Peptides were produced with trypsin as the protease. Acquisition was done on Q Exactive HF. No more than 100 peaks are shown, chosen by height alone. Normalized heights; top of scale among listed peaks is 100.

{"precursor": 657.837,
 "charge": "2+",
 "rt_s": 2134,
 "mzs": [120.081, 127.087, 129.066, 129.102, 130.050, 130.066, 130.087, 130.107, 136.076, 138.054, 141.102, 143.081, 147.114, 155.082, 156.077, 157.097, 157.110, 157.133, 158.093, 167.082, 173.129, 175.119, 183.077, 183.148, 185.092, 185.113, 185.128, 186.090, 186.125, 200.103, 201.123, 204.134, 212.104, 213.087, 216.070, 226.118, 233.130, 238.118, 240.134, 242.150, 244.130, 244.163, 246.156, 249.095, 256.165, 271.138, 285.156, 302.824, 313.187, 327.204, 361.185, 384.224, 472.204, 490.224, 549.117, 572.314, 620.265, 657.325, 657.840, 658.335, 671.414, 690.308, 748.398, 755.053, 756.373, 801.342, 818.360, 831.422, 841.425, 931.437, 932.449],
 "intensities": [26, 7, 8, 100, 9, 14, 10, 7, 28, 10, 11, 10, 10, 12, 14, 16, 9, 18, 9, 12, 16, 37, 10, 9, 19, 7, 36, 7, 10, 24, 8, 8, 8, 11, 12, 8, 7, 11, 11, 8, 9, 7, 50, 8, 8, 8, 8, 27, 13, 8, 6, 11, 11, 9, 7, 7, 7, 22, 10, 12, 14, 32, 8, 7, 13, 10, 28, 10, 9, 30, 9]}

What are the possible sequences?
LAAQLQAEEDAR (99%)

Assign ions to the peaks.
y1	175.119
y2	246.156
y3	361.185
y4	490.224
y6	690.308
y7	818.360
b2	185.128
b3	256.165
b4	384.224
y1-H2O	157.110
y1-NH3	158.093
y7-NH3	801.342
a2	157.133
prec^2	657.840
AAQ internal	271.138
AQL internal	313.187
prec^2 iso1	658.335

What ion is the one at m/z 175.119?
m/z 175.119 is due to y1, that is, the last residue (R), charge 1+.

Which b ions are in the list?
b2, b3 and b4.

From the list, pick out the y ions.
y1, y2, y3, y4, y6 and y7.

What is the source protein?
WW domain-containing protein WWM1 (IFM53868_05870, A0ABQ1AWU7, Aspergillus udagawae), residues 108 to 119 (shared; other genes: 4).